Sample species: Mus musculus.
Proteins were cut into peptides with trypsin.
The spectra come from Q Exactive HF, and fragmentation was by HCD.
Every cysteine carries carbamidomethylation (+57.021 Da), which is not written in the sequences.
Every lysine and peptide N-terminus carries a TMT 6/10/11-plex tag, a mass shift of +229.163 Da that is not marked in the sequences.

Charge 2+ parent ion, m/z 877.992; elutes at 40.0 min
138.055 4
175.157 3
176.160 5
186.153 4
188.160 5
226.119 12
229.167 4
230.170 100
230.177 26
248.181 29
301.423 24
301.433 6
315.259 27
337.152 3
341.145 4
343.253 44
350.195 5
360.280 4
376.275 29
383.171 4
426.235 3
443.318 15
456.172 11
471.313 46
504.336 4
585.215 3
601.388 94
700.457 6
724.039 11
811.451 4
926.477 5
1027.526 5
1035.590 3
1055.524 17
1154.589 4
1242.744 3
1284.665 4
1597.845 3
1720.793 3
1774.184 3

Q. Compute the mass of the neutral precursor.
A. A neutral mass of 1753.969 Da follows from (m/z − 1.00728) × 2.

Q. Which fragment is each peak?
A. 226.119 is QP internal; 230.170 is cleaved tag; 315.259 is a1; 341.145 is PQD internal; 343.253 is b1; 376.275 is y1; 443.318 is a2; 456.172 is PQDD internal; 471.313 is b2; 504.336 is y2; 585.215 is PQDDE internal; 601.388 is y3; 700.457 is y4; 811.451 is b5; 926.477 is b6; 1027.526 is a7; 1055.524 is b7; 1154.589 is b8; 1284.665 is y9

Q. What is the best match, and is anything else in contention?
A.
* LQPQDDEVPQK, probability 99%

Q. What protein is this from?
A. mRNA cap guanine-N(7) methyltransferase (Rnmt, Q9D0L8), residues 116 to 126.

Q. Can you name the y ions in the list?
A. y1, y2, y3, y4 and y9.

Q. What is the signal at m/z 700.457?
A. The signal at m/z 700.457 corresponds to y4, namely the last 4 residues (VPQK), charge 1+.